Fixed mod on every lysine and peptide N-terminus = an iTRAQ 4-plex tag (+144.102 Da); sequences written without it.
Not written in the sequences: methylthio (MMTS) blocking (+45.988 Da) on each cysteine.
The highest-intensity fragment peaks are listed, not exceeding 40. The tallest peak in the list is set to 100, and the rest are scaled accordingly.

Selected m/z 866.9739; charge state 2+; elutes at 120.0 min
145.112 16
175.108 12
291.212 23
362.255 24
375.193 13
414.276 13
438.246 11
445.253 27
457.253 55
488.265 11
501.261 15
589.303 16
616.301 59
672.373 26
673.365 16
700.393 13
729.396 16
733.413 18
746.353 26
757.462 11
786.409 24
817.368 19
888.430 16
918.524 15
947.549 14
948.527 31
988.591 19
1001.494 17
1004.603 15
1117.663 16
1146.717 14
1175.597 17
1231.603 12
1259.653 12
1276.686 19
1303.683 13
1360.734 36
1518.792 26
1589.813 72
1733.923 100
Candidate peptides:
#1 VEQDIGPLIFDAK - 0.99
Molecular formula: C74[13C]6H129N17[15N]2O23 | Mass error: -18.4 ppm | Intensity explained: 26% | From protein: DUF948 domain-containing protein (DN052_06410, A0A2W1KTI7) | Organism: Acidithiobacillus ferrooxidans | Stretches of unproven order: V1-E2, Q3-D4, P7-D11
Explained peaks: y1 = 291.212, y2 = 362.255, b4 = 616.301, y11-NH3 2+ = 672.373, b5 = 729.396, b6 = 786.409, y8 = 1004.603, y9 = 1117.663, y11 = 1360.734

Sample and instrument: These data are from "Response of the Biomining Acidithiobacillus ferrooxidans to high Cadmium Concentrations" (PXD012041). Sample organism: Acidithiobacillus ferrooxidans ATCC 53993. Peptides were produced with trypsin as the protease. Measurements were performed with TripleTOF 5600 as the instrument.